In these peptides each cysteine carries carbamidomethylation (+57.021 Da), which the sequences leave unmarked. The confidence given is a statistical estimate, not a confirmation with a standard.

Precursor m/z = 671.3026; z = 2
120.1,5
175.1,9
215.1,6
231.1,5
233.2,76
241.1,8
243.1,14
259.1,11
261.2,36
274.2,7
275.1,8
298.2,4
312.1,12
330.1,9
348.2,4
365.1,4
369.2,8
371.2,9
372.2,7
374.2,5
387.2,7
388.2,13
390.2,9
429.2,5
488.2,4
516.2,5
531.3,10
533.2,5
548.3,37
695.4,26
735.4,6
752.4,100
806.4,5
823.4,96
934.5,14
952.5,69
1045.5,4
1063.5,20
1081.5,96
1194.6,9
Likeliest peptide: FLEEAGFCNVR
P(correct): 99%
PTMs: only the fixed ones
Calculated monoisotopic mass: 1340.6183 Da
Bond coverage: 10 of 10
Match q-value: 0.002
Protein: phosphoethanolamine N-methyltransferase (pmt, A0A671VYI3)
Protein positions: 418-428
Species: Sparus aurata
Peak assignments:
175.1 → y1
233.2 → a2
243.1 → b2-H2O
261.2 → b2
274.2 → y2
348.2 → y5++
371.2 → y3-NH3
388.2 → y3
390.2 → b3
531.3 → y4-NH3
548.3 → y4
695.4 → y5
735.4 → y6-NH3
752.4 → y6
806.4 → y7-NH3
823.4 → y7
934.5 → y8-H2O
952.5 → y8
1063.5 → y9-H2O
1081.5 → y9
1194.6 → y10

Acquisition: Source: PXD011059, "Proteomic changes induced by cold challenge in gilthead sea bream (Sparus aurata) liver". The sample was prepared from Sparus aurata. Digest: trypsin. Run on Q-Tof Ultima. Fragment m/z values are accurate only to about 0.5.